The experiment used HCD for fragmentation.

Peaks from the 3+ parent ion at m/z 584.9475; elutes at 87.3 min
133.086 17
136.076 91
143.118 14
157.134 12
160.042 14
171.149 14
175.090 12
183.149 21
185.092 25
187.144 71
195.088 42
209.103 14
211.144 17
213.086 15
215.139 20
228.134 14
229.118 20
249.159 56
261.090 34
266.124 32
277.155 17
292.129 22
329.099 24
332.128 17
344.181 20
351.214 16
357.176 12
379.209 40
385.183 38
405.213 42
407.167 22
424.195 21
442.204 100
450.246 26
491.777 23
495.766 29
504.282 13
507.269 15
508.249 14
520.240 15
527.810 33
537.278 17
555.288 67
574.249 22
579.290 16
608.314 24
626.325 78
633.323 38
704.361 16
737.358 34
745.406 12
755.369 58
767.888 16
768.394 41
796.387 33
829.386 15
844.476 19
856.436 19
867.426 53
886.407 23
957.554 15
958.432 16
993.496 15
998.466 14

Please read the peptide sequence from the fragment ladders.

Precursor neutral mass is 1751.821 Da (m/z 584.9475, charge state 3+).

y series, read from the C-terminus, starting from water plus a proton (19.018):
y? 385.183: +366.165 = an unassigned stretch
y? 442.204: +57.021 = G
y? 555.288: +113.084 = L/I
y? 626.325: +71.037 = A
y? 755.369: +129.044 = E
y? 886.407: +131.038 = M
Intact peptide (MH+) less the final y ion: 866.42 = an unassigned stretch

b-ion series, N-terminus onward, starting at 1.007 (a proton):
b2 277.155: +276.148 = a gap that fits L/I + Y (order open)
b3 405.213: +128.058 = Q
b4 504.282: +99.069 = V
b5 633.323: +129.041 = E
b6 796.387: +163.064 = Y
b7 867.426: +71.039 = A
b8 998.466: +131.040 = M

Result: [276.148 Da]QVEYAMEALG[366.165 Da], incomplete where a mass is shown. I and L are not distinguished.

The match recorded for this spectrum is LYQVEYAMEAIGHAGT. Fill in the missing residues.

276.148 = LY (calculated 276.147)
366.165 = HAGT (calculated 366.165)
The whole peptide comes to 1751.819 Da, against 1751.821 measured.

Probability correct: 99%
Peak annotations: y4 385.183 | y5 442.204 | y6 555.288 | y7 626.325 | y8 755.369 | y9 886.407 | b2 277.155 | b3 405.213 | b4 504.282 | b5 633.323 | b6 796.387 | b7 867.426 | b8 998.466 | y5-H2O 424.195 | y6-H2O 537.278 | y7-H2O 608.314 | y8-H2O 737.358 | a2 249.159 | a6 768.394 | int(GH) 195.088 | int(HA) 209.103 | int(QV) 228.134 | int(VE) 229.118 | int(ME) 261.090 | int(GHA) 266.124 | int(YQ) 292.129 | int(AME) 332.128 | int(QVE) 357.176 | int(AIGH) 379.209 | int(YQVE) 520.240 | imm Y 136.076